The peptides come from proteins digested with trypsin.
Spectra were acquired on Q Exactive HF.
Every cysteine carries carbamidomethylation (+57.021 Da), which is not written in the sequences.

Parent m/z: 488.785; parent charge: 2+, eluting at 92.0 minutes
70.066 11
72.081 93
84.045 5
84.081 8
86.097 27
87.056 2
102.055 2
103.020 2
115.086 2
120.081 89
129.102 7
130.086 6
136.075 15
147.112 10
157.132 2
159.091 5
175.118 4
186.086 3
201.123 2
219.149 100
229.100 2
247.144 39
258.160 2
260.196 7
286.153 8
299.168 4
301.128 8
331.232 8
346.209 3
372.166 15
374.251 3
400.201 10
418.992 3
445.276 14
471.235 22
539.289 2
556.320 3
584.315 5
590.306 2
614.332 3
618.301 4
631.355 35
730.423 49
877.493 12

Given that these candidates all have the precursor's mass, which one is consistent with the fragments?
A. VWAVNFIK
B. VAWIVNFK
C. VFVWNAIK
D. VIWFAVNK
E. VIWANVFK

C, namely VFVWNAIK.

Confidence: 99%
Peaks accounted for: 219.149 [a2], 72.081 [imm V], 120.081 [imm F], 730.423 [y6], 247.144 [b2], 631.355 [y5], 86.097 [imm L/I], 471.235 [int VWNA], 372.166 [int WNA], 445.276 [y4], 877.493 [y7], 147.112 [y1], 84.081 [imm K-NH3], 286.153 [int VW], 301.128 [int WN], 331.232 [y3], 129.102 [y1-H2O], 260.196 [y2], 130.086 [y1-NH3], 159.091 [imm W], 186.086 [int NA], 614.332 [y5-NH3], 346.209 [b3], 258.160 [int VW-CO], 87.056 [imm N]